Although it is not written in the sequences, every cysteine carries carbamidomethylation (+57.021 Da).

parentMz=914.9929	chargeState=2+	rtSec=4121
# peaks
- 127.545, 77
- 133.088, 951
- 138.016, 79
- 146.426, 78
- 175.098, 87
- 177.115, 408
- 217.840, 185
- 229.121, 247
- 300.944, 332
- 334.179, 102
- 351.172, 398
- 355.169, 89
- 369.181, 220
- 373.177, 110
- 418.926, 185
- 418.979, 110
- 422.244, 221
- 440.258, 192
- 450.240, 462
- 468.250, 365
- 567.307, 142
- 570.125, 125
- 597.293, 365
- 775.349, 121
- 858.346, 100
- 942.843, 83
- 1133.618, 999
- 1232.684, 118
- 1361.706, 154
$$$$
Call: (-17.03)-QIGSVEVPQEAFMAVLK
Confidence: high, 90%
Elemental formula: C83H133N19O25S; Error: +14.8 ppm; Intensity explained: 51%; Taxon: Carnobacterium divergens; Order not fixed by the main ion series: Q1-S4, P8-K17
Fragment annotation: int(VE) = 229.121 | b4-H2O = 351.172 | b4 = 369.181 | int(GSVE) = 373.177 | a5 = 440.258 | b5-H2O = 450.240 | b5 = 468.250 | y10(2+) = 567.307 | b6 = 597.293 | y10 = 1133.618 | y11 = 1232.684

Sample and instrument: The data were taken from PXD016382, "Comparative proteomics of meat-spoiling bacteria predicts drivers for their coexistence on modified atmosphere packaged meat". Sample details: material: bacterial cells; medium: meat simulation medium; time: exponential growth phase. Digestion protease: trypsin. The peptide ions were fragmented by HCD; the mass spectrometer was Q Exactive HF-X.